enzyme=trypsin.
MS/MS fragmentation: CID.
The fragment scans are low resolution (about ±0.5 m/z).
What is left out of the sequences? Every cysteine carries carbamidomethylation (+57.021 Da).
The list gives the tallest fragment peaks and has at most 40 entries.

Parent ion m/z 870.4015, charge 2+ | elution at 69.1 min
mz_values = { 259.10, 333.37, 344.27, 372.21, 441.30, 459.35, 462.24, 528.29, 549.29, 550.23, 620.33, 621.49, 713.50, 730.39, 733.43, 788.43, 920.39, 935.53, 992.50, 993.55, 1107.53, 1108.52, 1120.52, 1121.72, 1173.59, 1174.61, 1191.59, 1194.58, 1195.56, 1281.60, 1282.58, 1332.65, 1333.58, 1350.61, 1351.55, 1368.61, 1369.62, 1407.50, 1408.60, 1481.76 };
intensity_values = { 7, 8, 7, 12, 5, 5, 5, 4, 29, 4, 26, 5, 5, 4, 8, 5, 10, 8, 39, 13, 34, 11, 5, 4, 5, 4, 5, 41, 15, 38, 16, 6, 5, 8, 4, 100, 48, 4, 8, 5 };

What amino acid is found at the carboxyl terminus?
Lysine, i.e. K.

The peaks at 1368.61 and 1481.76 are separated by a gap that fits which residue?
The spacing of 113.15 matches leucine or isoleucine (L/I), whose residue mass is 113.08.

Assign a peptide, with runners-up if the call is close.
NSGISSSDGDSLASESVK, probability 99%

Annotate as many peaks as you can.
b_3: 259.10
y_3: 333.37
a_4: 344.27
b_4: 372.21
b_5-H2O: 441.30
y_4: 462.24
b_6-H2O: 528.29
y_5: 549.29
y_5 iso1: 550.23
y_6: 620.33
y_6 iso1: 621.49
b_8-H2O: 730.39
y_7: 733.43
b_9-NH3: 788.43
b_10: 920.39
y_9: 935.53
y_10: 992.50
y_10 iso1: 993.55
y_11: 1107.53
y_11 iso1: 1108.52
b_12: 1120.52
b_12 iso1: 1121.72
b_13-H2O: 1173.59
b_13: 1191.59
y_12: 1194.58
y_12 iso1: 1195.56
y_13: 1281.60
y_13 iso1: 1282.58
y_14-H2O: 1350.61
y_14: 1368.61
y_14 iso1: 1369.62
b_15: 1407.50
y_15: 1481.76